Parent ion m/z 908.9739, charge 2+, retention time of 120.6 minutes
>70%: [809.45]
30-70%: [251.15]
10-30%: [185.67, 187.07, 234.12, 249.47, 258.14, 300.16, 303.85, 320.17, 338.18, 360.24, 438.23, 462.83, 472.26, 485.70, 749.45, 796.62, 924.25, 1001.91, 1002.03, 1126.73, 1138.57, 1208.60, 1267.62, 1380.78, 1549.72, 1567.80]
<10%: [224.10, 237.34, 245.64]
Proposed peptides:
1. IHSLVEVDDPLPETPR (confidence 90%)
Mass error: -1.9 ppm | Bond coverage: 5 of 15 | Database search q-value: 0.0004 | Species: Chlorobaculum tepidum | Measured neutral mass: 1815.933 Da | Residues the ladder does not order: I1-H2, L4-V5, V7-D9, P10-R16
Explained peaks:
m/z 251.15: b2
m/z 320.17: b3-H2O
m/z 338.18: b3
m/z 438.23: b8-H2O^2
m/z 809.45: y7
m/z 1138.57: y10
m/z 1267.62: y11

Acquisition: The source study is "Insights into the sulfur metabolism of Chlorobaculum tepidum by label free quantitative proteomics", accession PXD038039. Organism: Chlorobaculum tepidum TLS. Label-free proteomics of the green sulfur bacterium Chlorobaculum tepidum at different metabolic states: sulfur production (10 h), start (20 h) and end (40 h) of sulfur consumption after incubation. Whole cell lysates and purified extracellular sulfur globules were analysed. Recorded for this sample: material: whole cell lysate; time: 40 hours post incubation. Digestion protease: trypsin. These are HCD spectra.